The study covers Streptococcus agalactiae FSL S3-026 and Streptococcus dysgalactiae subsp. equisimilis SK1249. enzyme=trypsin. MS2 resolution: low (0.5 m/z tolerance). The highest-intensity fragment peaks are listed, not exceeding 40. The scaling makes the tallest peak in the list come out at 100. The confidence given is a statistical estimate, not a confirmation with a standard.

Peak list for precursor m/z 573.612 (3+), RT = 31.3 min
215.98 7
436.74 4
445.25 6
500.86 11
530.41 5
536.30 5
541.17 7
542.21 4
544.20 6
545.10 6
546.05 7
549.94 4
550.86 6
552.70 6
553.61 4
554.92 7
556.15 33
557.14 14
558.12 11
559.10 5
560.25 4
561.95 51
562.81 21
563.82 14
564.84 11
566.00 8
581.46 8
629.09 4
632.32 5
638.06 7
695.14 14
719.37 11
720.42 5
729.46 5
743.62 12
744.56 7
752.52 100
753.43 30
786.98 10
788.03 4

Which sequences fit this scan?
SQDNIAKDQSEQLDK
Assignment confidence: secure
Could also be: -

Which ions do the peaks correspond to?
632.32	y5
719.37	y6
581.46	y10++
638.06	y11++
695.14	y12++
752.52	y13++
215.98	b2
445.25	b4
436.74	b8++
500.86	b9++
544.20	b10++
729.46	b13++
786.98	b14++
541.17	b5-NH3
743.62	y13-H2O++ or y13-NH3++
720.42	y6 13C

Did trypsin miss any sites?
missed=1; after K7.

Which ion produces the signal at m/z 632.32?
The annotation at m/z 632.32 is y5, which stands for the last 5 residues (EQLDK), charge 1+.

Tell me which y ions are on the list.
y5, y6, y10, y11, y12 and y13.